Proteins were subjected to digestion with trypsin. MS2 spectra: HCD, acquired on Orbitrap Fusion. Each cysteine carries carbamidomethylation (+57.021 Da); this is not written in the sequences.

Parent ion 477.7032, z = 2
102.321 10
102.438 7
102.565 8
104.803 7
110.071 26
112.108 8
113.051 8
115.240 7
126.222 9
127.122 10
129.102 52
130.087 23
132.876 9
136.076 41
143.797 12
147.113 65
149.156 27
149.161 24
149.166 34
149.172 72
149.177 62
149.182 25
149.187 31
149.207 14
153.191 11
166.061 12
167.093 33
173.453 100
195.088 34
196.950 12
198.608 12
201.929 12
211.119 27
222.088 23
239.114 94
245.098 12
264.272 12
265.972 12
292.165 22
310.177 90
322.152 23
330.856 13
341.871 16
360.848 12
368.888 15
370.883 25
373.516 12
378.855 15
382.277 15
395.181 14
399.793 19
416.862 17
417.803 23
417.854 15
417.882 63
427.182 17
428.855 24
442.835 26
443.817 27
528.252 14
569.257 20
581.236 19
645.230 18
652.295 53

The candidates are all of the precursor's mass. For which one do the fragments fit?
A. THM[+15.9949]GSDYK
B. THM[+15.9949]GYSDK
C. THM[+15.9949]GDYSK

It's A: THM[+15.9949]GSDYK. Ion matches (b and y): 7 for A, 5 for B and 5 for C.

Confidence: 0.99
Marked peaks:
147.113	y(1)
310.177	y(2)
569.257	y(5)
427.182	y(7)++
239.114	b(2)
222.088	b(4)++
645.230	b(6)
129.102	y(1)-H2O
130.087	y(1)-NH3
292.165	y(2)-H2O
652.295	y(6)-CH4SO
395.181	y(7)-CH4SO++
322.152	b(3)-CH4SO
581.236	b(6)-CH4SO
211.119	a(2)
110.071	imm(H)
136.076	imm(Y)